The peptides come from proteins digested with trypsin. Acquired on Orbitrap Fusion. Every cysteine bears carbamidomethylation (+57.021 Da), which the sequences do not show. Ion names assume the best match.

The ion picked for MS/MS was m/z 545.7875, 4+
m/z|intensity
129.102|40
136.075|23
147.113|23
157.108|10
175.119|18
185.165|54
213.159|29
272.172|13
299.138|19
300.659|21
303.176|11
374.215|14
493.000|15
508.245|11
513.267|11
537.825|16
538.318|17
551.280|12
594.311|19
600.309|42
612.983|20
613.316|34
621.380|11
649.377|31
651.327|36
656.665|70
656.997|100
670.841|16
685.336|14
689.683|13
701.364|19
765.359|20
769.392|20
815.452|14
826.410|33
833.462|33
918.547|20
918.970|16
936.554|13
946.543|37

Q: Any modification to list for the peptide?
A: The answer is no.

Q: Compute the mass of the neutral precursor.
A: 2179.121 Da; that is (m/z − 1.00728) times 4.

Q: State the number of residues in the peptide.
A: Residue count: 18.

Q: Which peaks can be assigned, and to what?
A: 157.108 y1-H2O, 175.119 y1, 185.165 a2, 213.159 b2, 300.659 y5^2, 374.215 y3, 513.267 y12^3, 551.280 y13^3, 600.309 y5, 612.983 y15^3, 613.316 y15^3 M+1, 651.327 y10^2, 656.665 y16^3, 656.997 y16^3 M+1, 689.683 y17^3, 769.392 y12^2, 826.410 y13^2, 918.970 y15^2

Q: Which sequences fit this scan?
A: {"IVMGKNHVFRFNHPEQAR": "99%"}

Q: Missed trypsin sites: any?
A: After K5 and R10; 2 in total.

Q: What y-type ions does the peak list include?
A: y1, y3, y5, y10, y12, y13, y15, y16 and y17.

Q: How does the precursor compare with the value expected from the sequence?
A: The theoretical m/z is 545.7878, which gives an error of -0.6 ppm.

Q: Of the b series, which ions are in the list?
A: b2.